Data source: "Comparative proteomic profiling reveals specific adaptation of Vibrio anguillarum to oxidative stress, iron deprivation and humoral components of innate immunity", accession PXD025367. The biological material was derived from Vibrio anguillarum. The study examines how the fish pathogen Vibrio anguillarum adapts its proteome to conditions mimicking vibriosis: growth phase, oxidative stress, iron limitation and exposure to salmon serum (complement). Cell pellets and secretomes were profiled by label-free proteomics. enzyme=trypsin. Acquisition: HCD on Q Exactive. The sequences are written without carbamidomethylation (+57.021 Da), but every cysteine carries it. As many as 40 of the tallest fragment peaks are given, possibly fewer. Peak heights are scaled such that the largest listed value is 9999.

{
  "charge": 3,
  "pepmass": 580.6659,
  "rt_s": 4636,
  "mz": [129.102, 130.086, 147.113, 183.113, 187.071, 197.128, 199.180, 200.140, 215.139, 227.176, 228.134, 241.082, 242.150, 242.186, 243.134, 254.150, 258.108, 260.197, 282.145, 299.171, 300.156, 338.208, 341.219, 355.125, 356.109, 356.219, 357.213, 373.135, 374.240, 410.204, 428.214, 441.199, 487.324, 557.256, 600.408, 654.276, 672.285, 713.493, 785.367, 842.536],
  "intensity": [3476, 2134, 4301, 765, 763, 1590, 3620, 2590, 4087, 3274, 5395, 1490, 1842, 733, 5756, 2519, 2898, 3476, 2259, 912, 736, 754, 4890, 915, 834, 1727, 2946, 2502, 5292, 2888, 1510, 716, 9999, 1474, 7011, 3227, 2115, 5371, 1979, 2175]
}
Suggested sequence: EGIQEDILEILLNLK
Confidence: very high
Chemical formula: C78H134N18O26
Error: +2.4 ppm
Bond coverage: 13 of 14
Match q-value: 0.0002
Protein: DNA-directed RNA polymerase subunit alpha (rpoA, A0A191W6H6)
Location: 72-86
Precursor neutral mass: 1738.976 Da
Residues whose order the peaks leave open: E1-G2
What each peak is:
y_1-H2O	129.102
y_1-NH3	130.086
y_1	147.113
b_2	187.071
int(IL-CO)	199.180
int(LN-CO)	200.140
int(LE-CO)	215.139
int(IL)	227.176
int(LN)	228.134
int(IQ)	242.150
y_2-H2O	242.186
int(LE)	243.134
int(QE)	258.108
y_2	260.197
b_3-H2O	282.145
int(GIQ)	299.171
b_3	300.156
int(ILE-H2O)	338.208
int(LLN)	341.219
int(QED-H2O)	355.125
int(ILE)	356.219
y_3-NH3	357.213
int(QED)	373.135
y_3	374.240
b_4-H2O	410.204
b_4	428.214
y_4	487.324
b_5	557.256
y_5	600.408
b_6-H2O	654.276
b_6	672.285
y_6	713.493
b_7	785.367
y_7	842.536